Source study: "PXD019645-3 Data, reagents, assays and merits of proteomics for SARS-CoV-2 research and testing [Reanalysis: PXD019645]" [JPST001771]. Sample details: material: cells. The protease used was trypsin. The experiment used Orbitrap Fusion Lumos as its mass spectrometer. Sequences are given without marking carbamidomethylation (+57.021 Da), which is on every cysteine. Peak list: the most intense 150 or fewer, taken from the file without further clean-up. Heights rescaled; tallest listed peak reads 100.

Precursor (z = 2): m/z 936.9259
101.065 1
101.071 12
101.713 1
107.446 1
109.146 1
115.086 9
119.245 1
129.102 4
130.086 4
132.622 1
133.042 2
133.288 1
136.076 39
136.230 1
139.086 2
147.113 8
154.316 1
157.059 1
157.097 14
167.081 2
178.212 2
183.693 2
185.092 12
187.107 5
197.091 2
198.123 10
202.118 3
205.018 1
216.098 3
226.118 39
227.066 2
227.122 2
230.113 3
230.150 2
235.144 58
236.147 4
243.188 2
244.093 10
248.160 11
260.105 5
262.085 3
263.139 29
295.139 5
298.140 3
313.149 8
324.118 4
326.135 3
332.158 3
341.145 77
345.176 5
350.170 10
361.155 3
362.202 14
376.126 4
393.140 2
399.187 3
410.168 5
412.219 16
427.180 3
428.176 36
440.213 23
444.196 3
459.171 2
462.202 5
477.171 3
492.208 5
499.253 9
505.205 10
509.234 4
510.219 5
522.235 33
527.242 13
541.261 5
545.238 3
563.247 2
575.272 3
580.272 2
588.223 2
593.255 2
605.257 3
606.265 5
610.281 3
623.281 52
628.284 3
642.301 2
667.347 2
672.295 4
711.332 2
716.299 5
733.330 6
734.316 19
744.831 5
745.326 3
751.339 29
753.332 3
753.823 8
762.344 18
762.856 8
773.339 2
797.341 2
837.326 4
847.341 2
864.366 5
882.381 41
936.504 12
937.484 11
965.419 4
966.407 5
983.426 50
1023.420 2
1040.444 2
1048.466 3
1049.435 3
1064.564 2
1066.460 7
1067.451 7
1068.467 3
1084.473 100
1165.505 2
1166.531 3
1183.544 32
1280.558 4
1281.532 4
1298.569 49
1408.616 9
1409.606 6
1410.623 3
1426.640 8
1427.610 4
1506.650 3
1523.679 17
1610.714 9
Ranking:
#1 YVSPQDVTTMQTCNTK, near certain
Modified residues: only the fixed ones; Elemental formula: C77H125N21O29S2; Calculated mass: 1871.8393 Da; Error: -1.1 ppm; Bonds covered: 13 of 15; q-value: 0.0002; Order not fixed by the main ion series: Y1-V2, P4-Q5
Identified fragments: 147.113 y1, 248.160 y2, 362.202 y3, 522.235 y4, 623.281 y5, 751.339 y6, 882.381 y7, 983.426 y8, 1084.473 y9, 1183.544 y10, 1298.569 y11, 1523.679 y13, 762.344 y13++, 1610.714 y14, 263.139 b2, 350.170 b3, 129.102 y1-H2O, 130.086 y1-NH3, 230.150 y2-H2O, 345.176 y3-NH3, 505.205 y4-NH3, 733.330 y6-H2O, 734.316 y6-NH3, 864.366 y7-H2O, 965.419 y8-H2O, 966.407 y8-NH3, 1066.460 y9-H2O, 1280.558 y11-H2O, 1281.532 y11-NH3, 1408.616 y12-H2O, 1506.650 y13-NH3, 753.332 y13-H2O++, 753.823 y13-NH3++, 797.341 y14-NH3++, 332.158 b3-H2O, 672.295 b6-H2O, 235.144 a2, 157.097 int(SP-CO), 167.081 int(SP-H2O), 185.092 int(SP), 187.107 int(VS), 198.123 int(PQ-CO), 202.118 int(QT-CO), 216.098 int(NT), 226.118 int(PQ), 230.113 int(QT), 244.093 int(QD), 260.105 int(MQ), 262.085 int(TC), 295.139 int(SPQ-H2O), 313.149 int(SPQ), 341.145 int(PQD), 361.155 int(TMQ), 376.126 int(TCN), 412.219 int(VSPQ), 428.176 int(SPQD), 440.213 int(PQDV), 462.202 int(TTMQ), 541.261 int(PQDVT), 101.071 Q immonium, 133.042 C(cam) immonium, 136.076 Y immonium, 227.122 int(PQ) iso1, 236.147 a2 iso1